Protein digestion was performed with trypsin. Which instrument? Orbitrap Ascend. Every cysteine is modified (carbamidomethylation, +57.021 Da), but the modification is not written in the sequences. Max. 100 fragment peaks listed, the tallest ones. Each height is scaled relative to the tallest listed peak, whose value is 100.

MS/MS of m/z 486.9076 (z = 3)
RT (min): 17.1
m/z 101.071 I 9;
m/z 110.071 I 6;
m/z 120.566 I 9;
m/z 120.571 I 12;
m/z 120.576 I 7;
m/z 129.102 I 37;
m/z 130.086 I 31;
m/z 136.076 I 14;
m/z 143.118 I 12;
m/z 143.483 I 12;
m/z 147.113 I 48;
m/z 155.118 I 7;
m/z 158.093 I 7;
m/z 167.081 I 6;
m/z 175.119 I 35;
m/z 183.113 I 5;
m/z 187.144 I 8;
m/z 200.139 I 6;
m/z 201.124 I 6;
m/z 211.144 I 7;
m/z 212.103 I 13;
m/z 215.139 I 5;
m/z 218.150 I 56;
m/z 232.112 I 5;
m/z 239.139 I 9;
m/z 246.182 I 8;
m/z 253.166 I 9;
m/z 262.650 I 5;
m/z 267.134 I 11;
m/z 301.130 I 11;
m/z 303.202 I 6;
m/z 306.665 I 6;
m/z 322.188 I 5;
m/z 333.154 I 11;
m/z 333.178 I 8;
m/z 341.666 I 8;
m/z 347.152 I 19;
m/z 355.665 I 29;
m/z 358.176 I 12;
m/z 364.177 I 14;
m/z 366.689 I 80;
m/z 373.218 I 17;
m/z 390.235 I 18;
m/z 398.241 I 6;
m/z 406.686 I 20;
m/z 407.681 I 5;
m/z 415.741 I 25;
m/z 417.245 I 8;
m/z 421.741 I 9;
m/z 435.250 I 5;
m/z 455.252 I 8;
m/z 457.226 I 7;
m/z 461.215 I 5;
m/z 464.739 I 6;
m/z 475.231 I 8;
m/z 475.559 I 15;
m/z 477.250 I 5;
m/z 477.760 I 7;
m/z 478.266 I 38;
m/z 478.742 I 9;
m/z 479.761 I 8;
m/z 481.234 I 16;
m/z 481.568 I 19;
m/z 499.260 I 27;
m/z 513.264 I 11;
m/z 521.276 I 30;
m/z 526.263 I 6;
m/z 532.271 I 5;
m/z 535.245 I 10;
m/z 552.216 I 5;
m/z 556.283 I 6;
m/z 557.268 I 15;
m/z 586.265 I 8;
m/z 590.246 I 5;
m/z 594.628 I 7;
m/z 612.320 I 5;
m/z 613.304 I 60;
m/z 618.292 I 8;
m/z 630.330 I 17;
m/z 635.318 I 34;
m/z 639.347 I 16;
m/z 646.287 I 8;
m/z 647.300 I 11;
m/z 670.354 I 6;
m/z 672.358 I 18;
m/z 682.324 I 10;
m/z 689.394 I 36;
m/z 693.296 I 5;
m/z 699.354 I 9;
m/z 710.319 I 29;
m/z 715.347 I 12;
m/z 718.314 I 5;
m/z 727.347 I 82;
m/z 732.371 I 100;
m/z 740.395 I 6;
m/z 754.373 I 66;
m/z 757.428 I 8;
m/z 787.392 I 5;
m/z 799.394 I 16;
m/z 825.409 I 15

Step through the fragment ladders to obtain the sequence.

The uncharged mass of the precursor at m/z 486.9076 (3+) is 1457.701 Da.

From a start of water plus a proton (19.018), the y ions read from the C-terminal end:
y1 147.113: +128.095 = K
y2 246.182: +99.069 = V
y3 303.202: +57.020 = G
y4 390.235: +87.033 = S
y5 521.276: +131.041 = M
y6 635.318: +114.042 = N
y7 732.371: +97.053 = P
From the last y ion up to MH+: 726.34 = a stretch that the mass alone does not identify

b-ion ladder, read starting at the N-terminus, from a single proton (1.007):
b? 499.260: +498.253 = a stretch that the mass alone does not identify
b? 613.304: +114.044 = N
b? 727.347: +114.043 = N

Result: {498.253}NNPNMSGVK, incomplete where a mass is shown.

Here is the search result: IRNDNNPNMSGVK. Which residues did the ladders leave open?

498.253 Da is IRND, whose residues add up to 498.255.
Total: 1457.705 Da calculated, 1457.701 Da from the precursor.

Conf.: 0.99
Annotated peaks: y1 at 147.11; y2 at 246.18; y3 at 303.20; y4 at 390.24; y5 at 521.28; y6 at 635.32; y7 at 732.37; y7++ at 366.69; b4 at 499.26; b5 at 613.30; b6 at 727.35; b6++ at 364.18; b9++ at 535.25; y1-H2O at 129.10; y1-NH3 at 130.09; y6-NH3 at 618.29; y7-NH3 at 715.35; y7-NH3++ at 358.18; y11-H2O++ at 586.27; b2-NH3 at 253.17; b6-NH3 at 710.32; b6-NH3++ at 355.67; b8-NH3++ at 461.22; a6 at 699.35; parent-NH3+++ at 481.23; int. NP at 212.10; parent-NH3+++ 13C at 481.57